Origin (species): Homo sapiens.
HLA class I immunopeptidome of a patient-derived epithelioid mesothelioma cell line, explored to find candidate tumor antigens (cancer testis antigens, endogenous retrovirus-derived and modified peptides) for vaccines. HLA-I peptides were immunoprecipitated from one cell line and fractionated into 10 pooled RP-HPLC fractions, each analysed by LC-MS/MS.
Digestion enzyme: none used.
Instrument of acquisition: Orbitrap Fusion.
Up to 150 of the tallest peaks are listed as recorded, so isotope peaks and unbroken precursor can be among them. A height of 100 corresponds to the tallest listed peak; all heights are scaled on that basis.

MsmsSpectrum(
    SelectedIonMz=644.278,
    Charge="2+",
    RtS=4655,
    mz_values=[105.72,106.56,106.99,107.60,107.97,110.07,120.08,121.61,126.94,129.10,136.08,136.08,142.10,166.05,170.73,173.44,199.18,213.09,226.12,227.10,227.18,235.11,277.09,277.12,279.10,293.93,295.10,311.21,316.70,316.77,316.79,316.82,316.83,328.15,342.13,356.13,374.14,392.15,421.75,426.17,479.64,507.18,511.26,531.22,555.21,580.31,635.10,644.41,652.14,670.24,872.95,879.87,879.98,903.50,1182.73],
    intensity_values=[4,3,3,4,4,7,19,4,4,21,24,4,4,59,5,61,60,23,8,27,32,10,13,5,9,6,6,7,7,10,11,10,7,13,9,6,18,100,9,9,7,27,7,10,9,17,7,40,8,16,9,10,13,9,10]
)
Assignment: IIYDFEDPEM(ox)
Certainty: 99%
Theoretical neutral mass: 1286.5377 Da | Matched intensity: 55% | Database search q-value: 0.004 | Observed mass: 1286.541 Da | Stretches of unproven order: Y3-E6
Fragment matches: 166.05: y1 | 295.10: y2 | 392.15: y3 | 507.18: y4 | 227.18: b2 | 277.09: y2-H2O | 328.15: y3-CH4SO | 374.14: y3-H2O | 199.18: a2 | 213.09: int. DP | 227.10: int. PE | 277.12: int. FE | 279.10: int. YD | 342.13: int. EDP | 426.17: int. YDF | 555.21: int. YDFE | 120.08: imm. F | 136.08: imm. Y